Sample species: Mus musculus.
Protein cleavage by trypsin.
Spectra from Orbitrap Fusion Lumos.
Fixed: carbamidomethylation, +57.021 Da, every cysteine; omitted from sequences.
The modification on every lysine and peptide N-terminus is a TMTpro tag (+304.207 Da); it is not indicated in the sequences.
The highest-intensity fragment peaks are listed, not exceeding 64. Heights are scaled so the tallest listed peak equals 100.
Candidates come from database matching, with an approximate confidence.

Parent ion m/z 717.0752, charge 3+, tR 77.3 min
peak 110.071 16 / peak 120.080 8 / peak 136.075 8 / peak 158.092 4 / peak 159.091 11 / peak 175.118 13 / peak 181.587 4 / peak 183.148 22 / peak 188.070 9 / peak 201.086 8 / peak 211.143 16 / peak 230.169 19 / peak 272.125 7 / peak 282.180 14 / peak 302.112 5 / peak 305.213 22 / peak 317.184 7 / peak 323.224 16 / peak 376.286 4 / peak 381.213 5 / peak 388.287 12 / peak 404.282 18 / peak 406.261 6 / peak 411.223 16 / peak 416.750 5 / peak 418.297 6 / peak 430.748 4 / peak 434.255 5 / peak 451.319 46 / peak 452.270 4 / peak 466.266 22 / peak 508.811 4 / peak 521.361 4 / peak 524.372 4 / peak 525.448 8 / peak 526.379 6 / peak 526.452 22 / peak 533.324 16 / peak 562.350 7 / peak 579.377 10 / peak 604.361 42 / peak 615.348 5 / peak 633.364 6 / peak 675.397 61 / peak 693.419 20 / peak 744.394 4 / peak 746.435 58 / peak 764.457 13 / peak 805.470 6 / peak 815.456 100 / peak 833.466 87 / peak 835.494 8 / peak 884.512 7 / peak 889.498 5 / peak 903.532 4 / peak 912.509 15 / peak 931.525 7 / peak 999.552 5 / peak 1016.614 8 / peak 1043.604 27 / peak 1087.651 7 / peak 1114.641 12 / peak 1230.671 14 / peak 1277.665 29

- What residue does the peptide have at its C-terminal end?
  K, that is, lysine.

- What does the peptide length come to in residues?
  Its length is 16 residues.

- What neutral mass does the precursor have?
  Evaluating 3 × (m/z − 1.00728) gives 2148.204 Da.

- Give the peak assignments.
  y1 +K 451.319; y2 +Q 579.377; y3 +N 693.419; y4 +A 764.457; y5 +A 835.494; b1 +V 404.282; b2 +E 533.324; b3 +A 604.361; b4 +A 675.397; b5 +A 746.435; b6 +S 833.466; b8 +PI 1043.604; b9 +A 1114.641; y2-NH3 562.350; y6-NH3 889.498; b6-H2O 815.456; b7-H2O 912.509; a1 376.286; a6 805.470; int(PI-CO) 183.148; int(EA) 201.086; int(PI) 211.143; int(EAA) 272.125; int(PIA) 282.180; int(PIAE) 411.223; cleaved tag 305.213

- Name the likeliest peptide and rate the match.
  VEAAASPIAEAAANQK (confidence 0.99)

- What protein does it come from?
  Coiled-coil domain-containing protein 8 homolog (Ccdc8, D3YZV8), residues 456 to 471.

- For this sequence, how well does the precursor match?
  +0.1 ppm, based on a calculated m/z of 717.0751.

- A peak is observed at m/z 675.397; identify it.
  m/z 675.397 is due to b4, that is, the first 4 residues (VEAA), charge 1+.

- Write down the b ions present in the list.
  b1, b2, b3, b4, b5, b6, b8 and b9.